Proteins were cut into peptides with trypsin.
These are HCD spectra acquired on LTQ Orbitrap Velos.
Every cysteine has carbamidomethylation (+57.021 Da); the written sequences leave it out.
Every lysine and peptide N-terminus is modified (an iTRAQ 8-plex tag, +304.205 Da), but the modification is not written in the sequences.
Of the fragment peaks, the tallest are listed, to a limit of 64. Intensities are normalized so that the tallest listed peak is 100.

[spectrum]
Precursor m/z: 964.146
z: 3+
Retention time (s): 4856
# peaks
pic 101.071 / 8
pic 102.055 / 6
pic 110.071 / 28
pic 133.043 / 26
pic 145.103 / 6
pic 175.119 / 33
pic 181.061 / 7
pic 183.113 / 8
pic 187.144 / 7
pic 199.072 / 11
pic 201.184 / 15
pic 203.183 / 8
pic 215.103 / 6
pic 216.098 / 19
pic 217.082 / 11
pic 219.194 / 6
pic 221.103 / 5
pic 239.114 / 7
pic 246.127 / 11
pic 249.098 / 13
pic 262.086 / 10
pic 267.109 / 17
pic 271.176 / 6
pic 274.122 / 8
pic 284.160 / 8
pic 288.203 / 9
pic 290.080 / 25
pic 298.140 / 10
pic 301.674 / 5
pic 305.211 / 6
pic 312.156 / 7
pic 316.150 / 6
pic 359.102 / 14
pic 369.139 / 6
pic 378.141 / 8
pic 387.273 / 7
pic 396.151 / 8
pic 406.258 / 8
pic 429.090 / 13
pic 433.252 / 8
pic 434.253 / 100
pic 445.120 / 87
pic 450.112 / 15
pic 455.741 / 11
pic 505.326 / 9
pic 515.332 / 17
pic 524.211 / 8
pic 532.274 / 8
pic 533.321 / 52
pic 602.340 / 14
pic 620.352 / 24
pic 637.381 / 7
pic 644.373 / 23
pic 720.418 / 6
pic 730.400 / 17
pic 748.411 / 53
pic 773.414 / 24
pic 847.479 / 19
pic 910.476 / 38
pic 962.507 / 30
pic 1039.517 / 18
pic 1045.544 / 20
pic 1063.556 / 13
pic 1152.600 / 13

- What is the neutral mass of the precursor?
  Applying (m/z − 1.00728) × 3 yields 2889.416 Da.

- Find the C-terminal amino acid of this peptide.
  Arginine, i.e. R.

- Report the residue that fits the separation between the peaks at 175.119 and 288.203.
  The spacing comes out at 113.084. That corresponds to leucine or isoleucine (L/I), residue mass 113.084.

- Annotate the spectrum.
  101.071 → immonium Q
102.055 → immonium E
110.071 → immonium H
133.043 → immonium C(cam)
175.119 → y1
199.072 → internal DT-18
215.103 → internal VD
216.098 → internal SQ
217.082 → internal DT
239.114 → internal EH-28
246.127 → internal IC-28
249.098 → internal EH-18
262.086 → internal CE-28
267.109 → internal EH
271.176 → y2-17
274.122 → internal IC
288.203 → y2
290.080 → internal CE
298.140 → internal VDT-18
305.211 → intact tag
316.150 → internal VDT
378.141 → internal EHE-18
387.273 → y3
396.151 → internal EHE
406.258 → a1
434.253 → b1
450.112 → internal CEC
455.741 → y7^2
505.326 → a2
515.332 → y4
524.211 → internal HEEQ
533.321 → b2
602.340 → b3-18
620.352 → b3
644.373 → y5
720.418 → a4
730.400 → b4-18
748.411 → b4
773.414 → y6
847.479 → b5
910.476 → y7
962.507 → b6
1039.517 → y8
1045.544 → b7-18
1063.556 → b7
1152.600 → y9

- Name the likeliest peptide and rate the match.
  EVSQVDTICECLLEHEEQVLR - almost certain, 99%